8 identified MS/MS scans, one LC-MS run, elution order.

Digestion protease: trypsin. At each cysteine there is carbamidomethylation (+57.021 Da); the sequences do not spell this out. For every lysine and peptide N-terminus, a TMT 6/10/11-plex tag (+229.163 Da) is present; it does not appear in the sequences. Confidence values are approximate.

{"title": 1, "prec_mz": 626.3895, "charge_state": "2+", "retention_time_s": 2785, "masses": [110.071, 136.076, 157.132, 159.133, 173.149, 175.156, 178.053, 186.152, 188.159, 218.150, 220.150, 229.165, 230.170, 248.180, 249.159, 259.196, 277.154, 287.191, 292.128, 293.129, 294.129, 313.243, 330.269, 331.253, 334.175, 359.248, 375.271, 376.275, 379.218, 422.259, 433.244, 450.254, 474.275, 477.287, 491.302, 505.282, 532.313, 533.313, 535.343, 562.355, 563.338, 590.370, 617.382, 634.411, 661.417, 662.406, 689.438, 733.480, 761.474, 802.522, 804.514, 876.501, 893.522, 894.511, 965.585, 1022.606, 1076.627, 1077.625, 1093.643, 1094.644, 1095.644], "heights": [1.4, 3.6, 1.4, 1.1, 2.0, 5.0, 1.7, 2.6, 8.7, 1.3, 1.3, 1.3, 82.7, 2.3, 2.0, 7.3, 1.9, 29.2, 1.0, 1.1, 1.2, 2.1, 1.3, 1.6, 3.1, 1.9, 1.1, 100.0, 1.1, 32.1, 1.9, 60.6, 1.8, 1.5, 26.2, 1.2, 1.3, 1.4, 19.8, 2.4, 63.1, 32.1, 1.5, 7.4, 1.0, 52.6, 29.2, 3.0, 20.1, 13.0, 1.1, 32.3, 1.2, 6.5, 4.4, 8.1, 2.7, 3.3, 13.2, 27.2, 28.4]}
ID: GYIVVDK
Posterior probability: 0.99
Chemical formula: C53[13C]8H100N10[15N]2O15
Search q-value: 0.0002
Observed mass: 1250.764 Da
Fragment ions: 376.275 -> y1, 230.170 -> intact tag, 563.338 -> b3, 450.254 -> b2, 662.406 -> b4, 876.501 -> b6, 422.259 -> a2, 590.370 -> y3, 287.191 -> b1, 689.438 -> y4, 491.302 -> y2, 761.474 -> b5, 535.343 -> a3, 802.522 -> y5, 634.411 -> a4, 259.196 -> a1, 965.585 -> y6, 136.076 -> imm. Y, 733.480 -> a5, 249.159 -> internal-YI-CO, 277.154 -> internal-YI, 359.248 -> y1-NH3, 474.275 -> y2-NH3, 617.382 -> precursor-H2O 2+

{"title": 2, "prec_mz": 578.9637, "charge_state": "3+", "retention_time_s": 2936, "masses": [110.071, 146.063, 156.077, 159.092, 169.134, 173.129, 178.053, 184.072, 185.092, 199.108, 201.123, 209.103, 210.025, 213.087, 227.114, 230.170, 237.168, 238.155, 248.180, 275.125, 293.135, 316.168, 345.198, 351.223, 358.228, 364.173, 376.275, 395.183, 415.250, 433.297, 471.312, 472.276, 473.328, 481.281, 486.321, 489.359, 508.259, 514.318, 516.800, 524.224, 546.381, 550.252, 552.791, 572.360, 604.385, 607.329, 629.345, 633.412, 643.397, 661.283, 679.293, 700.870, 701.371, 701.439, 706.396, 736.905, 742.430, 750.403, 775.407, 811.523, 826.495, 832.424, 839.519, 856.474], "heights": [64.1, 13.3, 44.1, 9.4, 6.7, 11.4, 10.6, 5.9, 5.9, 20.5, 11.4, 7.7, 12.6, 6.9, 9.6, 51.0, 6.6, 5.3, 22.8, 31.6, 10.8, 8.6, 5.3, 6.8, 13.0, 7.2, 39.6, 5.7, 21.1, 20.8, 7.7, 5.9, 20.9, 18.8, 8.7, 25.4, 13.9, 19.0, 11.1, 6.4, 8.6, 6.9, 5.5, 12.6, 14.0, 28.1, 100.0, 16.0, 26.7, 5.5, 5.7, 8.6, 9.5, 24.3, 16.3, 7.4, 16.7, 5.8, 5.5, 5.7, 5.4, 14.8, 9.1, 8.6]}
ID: QGVDLNSIEWAHH
Posterior probability: 0.99
Chemical formula: C74[13C]4H116N21[15N]O23
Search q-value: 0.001
Observed mass: 1733.869 Da
Fragment ions: 629.345 -> b4, 110.071 -> imm. H, 230.170 -> intact tag, 156.077 -> y1, 275.125 -> y2-H2O, 415.250 -> b2, 514.318 -> b3, 742.430 -> b5, 358.228 -> b1, 293.135 -> y2, 159.092 -> imm. W, 486.321 -> a3, 856.474 -> b6, 364.173 -> y3, 550.252 -> y4, 524.224 -> internal-EWAH, 395.183 -> internal-WAH, 679.293 -> y5, 661.283 -> y5-H2O

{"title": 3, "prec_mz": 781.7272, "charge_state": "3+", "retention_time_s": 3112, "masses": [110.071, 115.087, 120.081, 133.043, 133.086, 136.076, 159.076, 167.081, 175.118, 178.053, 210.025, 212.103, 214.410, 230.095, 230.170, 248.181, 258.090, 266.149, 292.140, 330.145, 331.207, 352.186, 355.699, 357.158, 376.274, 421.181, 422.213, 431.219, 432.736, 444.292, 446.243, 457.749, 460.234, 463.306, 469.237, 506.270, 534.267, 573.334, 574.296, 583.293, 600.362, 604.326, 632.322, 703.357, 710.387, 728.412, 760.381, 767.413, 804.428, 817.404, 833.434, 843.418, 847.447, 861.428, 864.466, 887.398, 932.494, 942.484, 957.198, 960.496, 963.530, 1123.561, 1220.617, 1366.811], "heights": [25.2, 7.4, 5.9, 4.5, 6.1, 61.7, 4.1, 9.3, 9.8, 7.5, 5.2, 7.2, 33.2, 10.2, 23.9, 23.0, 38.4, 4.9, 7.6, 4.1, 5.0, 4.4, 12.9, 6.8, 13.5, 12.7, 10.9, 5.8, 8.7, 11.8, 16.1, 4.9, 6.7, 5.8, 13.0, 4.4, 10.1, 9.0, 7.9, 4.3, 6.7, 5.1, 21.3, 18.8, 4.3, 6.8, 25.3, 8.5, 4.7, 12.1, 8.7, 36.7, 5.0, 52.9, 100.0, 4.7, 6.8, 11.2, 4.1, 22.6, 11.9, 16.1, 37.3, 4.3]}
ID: SEWAGTVYPCVPGHEIVGR
Posterior probability: 0.99
Chemical formula: C102[13C]4H160N27[15N]O30S
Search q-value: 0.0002
Observed mass: 2342.160 Da
Fragment ions: 864.466 -> y8, 136.076 -> imm. Y, 861.428 -> b6, 258.090 -> internal-PC, 1220.617 -> b9, 843.418 -> b6-H2O, 760.381 -> b5, 110.071 -> imm. H, 230.170 -> intact tag, 960.496 -> b7, 632.322 -> b3, 703.357 -> b4, 1123.561 -> b8, 446.243 -> b2, 355.699 -> y6 2+, 421.181 -> internal-PGHE, 963.530 -> y9, 444.292 -> y4, 942.484 -> b7-H2O, 230.095 -> internal-PC-CO, 534.267 -> internal-PGHEI, 175.118 -> y1, 573.334 -> y5, 833.434 -> a6, 432.736 -> y8 2+, 767.413 -> y7, 292.140 -> internal-PGH, 932.494 -> a7, 357.158 -> internal-PCV, 604.326 -> a3, 847.447 -> y8-NH3, 331.207 -> y3, 133.043 -> imm. C(cam), 710.387 -> y6, 159.076 -> internal-GT

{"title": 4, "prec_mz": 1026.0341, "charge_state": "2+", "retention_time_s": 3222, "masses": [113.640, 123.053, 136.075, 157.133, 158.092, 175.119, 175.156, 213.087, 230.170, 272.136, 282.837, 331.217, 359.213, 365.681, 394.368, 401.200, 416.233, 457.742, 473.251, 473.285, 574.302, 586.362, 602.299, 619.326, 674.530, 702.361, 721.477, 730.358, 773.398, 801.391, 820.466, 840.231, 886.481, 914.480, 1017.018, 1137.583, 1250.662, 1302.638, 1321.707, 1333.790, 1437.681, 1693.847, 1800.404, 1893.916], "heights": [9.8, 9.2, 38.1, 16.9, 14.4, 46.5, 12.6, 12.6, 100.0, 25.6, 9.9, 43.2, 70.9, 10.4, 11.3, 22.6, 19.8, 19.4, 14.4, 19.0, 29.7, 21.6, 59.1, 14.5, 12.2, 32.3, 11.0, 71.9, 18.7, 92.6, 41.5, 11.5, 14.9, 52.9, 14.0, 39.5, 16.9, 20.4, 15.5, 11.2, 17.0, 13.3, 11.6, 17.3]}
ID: EGGEQAISTEAYIALNR
Posterior probability: 0.99
Chemical formula: C85[13C]4H144N23[15N]O31
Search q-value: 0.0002
Observed mass: 2050.054 Da
Fragment ions: 230.170 -> intact tag, 801.391 -> b6, 730.358 -> b5, 359.213 -> b1, 602.299 -> b4, 914.480 -> b7, 175.119 -> y1, 331.217 -> a1, 820.466 -> y7, 1137.583 -> y10, 136.075 -> imm. Y, 702.361 -> a5, 574.302 -> a4, 272.136 -> y2-NH3, 586.362 -> y5, 1302.638 -> b11, 416.233 -> b2, 473.285 -> y4, 773.398 -> a6, 1250.662 -> y11, 1321.707 -> y12, 886.481 -> a7, 158.092 -> y1-NH3, 473.251 -> b3, 1017.018 -> precursor-H2O 2+

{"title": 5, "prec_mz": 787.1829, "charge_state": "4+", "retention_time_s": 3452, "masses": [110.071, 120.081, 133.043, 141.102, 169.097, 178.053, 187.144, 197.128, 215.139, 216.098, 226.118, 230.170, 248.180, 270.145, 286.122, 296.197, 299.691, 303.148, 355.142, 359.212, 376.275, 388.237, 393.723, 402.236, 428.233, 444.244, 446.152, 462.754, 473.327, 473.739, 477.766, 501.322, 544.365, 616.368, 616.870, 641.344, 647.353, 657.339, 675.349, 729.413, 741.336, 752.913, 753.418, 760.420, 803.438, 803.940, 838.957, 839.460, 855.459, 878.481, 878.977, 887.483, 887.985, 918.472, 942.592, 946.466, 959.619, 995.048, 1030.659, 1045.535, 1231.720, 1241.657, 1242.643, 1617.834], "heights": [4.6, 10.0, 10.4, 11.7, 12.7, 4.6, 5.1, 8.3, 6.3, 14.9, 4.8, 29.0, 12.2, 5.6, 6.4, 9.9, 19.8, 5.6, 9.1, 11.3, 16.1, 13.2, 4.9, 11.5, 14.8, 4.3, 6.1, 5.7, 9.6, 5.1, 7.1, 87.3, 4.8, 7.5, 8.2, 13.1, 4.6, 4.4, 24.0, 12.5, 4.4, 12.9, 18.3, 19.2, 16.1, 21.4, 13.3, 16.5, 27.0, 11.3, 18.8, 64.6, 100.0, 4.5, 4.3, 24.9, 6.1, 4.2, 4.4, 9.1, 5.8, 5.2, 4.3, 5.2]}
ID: SAIPMGCVLTLPATGSESNAGAVISRK
Posterior probability: 0.99
Chemical formula: C129[13C]8H235N35[15N]2O42S2
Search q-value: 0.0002
Observed mass: 3144.702 Da
Fragment ions: 887.985 -> y16 2+ 13C, 501.322 -> b3, 887.483 -> y16 2+, 230.170 -> intact tag, 946.466 -> b7, 803.940 -> y14 2+ 13C, 878.977 -> y16-NH3 2+, 753.418 -> y13 2+ 13C, 839.460 -> y15 2+ 13C, 803.438 -> y14 2+, 376.275 -> y1, 838.957 -> y15 2+, 388.237 -> b2, 752.913 -> y13 2+, 729.413 -> b5, 878.481 -> y16-H2O 2+, 133.043 -> imm. C(cam), 473.327 -> a3, 1045.535 -> b8, 616.870 -> y10 2+ 13C, 616.368 -> y10 2+, 286.122 -> internal-PMG, 446.152 -> internal-PMGC, 959.619 -> y7, 1231.720 -> y10, 270.145 -> internal-PAT, 1241.657 -> b10-H2O, 918.472 -> a7, 1030.659 -> y8, 942.592 -> y7-NH3

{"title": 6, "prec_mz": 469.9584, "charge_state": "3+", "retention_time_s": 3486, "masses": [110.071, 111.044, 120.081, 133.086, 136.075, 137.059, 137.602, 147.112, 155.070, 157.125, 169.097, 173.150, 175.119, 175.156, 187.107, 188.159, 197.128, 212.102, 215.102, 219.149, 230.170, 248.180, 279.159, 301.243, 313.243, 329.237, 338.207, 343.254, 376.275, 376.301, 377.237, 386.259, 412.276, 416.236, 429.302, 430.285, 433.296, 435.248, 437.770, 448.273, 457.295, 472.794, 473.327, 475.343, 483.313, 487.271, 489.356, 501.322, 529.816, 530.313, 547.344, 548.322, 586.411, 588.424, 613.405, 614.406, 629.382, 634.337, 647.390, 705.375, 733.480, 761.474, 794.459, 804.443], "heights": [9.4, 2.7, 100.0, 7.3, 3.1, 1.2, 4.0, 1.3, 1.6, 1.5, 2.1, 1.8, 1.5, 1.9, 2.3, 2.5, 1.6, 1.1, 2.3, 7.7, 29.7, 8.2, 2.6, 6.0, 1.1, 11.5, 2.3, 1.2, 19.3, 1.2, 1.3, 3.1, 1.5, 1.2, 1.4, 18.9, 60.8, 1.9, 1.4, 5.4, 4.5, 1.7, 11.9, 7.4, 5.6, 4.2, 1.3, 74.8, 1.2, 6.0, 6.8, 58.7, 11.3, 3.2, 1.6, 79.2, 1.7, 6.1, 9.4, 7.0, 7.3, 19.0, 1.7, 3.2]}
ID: VTALFVDGK
Posterior probability: 0.99
Chemical formula: C60[13C]8H112N12[15N]2O17
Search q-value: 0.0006
Observed mass: 1406.853 Da
Fragment ions: 120.081 -> imm. F, 614.406 -> b4, 501.322 -> b3, 433.296 -> y2, 548.322 -> y3, 230.170 -> intact tag, 376.275 -> y1, 761.474 -> b5, 430.285 -> b2, 473.327 -> a3, 329.237 -> b1, 586.411 -> a4, 647.390 -> y4, 733.480 -> a5, 301.243 -> a1, 530.313 -> y3-H2O, 483.313 -> b3-H2O, 215.102 -> internal-VD, 187.107 -> internal-VD-CO, 629.382 -> y4-H2O, 794.459 -> y5, 412.276 -> b2-H2O

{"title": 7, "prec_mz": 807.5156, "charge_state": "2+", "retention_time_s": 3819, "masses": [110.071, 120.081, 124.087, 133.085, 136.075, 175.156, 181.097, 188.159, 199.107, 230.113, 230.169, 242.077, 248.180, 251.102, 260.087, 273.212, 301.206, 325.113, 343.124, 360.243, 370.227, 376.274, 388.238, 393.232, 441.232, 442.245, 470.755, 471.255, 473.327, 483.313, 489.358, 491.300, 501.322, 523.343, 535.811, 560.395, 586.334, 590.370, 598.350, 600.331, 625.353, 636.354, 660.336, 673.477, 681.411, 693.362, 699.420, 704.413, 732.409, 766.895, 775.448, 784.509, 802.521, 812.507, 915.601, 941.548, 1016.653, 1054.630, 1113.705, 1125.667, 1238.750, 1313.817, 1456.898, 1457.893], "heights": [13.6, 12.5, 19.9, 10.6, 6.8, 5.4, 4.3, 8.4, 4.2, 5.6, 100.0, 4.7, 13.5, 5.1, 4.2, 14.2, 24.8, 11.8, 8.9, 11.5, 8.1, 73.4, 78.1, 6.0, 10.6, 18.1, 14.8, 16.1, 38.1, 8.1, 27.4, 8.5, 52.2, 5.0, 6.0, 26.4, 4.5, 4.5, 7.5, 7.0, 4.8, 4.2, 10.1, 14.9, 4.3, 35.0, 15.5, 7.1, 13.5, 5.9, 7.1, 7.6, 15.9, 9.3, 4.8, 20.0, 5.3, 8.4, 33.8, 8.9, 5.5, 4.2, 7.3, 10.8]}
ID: ASLPTIELALK
Posterior probability: 0.99
Chemical formula: C69[13C]8H134N14[15N]2O20
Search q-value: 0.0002
Observed mass: 1613.017 Da
Fragment ions: 230.169 -> intact tag, 388.238 -> b2, 376.274 -> y1, 501.322 -> b3, 473.327 -> a3, 1113.705 -> y8, 489.358 -> y2, 560.395 -> y3, 301.206 -> b1, 941.548 -> b7, 802.521 -> y5, 699.420 -> b5, 673.477 -> y4, 273.212 -> a1, 360.243 -> a2, 441.232 -> internal-PTIE, 812.507 -> b6, 1125.667 -> b9, 1054.630 -> b8, 370.227 -> b2-H2O, 483.313 -> b3-H2O, 784.509 -> y5-H2O, 1238.750 -> b10, 1016.653 -> y7, 915.601 -> y6, 625.353 -> internal-PTIELA, 181.097 -> internal-PT-H2O, 681.411 -> b5-H2O, 199.107 -> internal-PT, 1313.817 -> y10

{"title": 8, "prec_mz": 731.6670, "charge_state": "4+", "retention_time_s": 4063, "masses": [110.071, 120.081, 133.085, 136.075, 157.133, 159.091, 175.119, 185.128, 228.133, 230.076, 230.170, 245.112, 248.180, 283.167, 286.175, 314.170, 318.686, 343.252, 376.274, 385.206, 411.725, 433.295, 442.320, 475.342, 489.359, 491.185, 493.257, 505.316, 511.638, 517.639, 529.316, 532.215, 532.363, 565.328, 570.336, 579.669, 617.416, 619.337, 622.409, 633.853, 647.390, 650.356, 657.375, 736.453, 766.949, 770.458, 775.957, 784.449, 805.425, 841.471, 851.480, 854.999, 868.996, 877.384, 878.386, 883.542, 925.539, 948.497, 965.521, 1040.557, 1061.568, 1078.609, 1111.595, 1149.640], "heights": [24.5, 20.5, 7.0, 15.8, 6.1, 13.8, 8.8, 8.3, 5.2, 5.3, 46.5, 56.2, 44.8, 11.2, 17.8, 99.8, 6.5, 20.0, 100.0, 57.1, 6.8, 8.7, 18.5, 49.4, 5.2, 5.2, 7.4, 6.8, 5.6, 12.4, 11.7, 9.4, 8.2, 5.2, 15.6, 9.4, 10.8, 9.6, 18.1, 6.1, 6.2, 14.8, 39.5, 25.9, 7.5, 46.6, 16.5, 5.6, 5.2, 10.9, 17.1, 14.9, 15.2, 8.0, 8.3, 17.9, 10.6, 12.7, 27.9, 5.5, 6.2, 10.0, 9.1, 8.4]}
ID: IADQLIVGGGIANTFIAAQGHDVGK
Posterior probability: 0.99
Chemical formula: C125[13C]8H217N33[15N]2O38
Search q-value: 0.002
Observed mass: 2922.639 Da
Fragment ions: 376.274 -> y1, 770.458 -> b5, 230.170 -> intact tag, 657.375 -> b4, 110.071 -> imm. H, 120.081 -> imm. F, 343.252 -> b1, 883.542 -> b6, 529.316 -> b3, 841.471 -> y6, 1111.595 -> y9, 433.295 -> y2, 532.363 -> y3, 647.390 -> y4, 784.449 -> y5, 1040.557 -> y8, 228.133 -> internal-GGI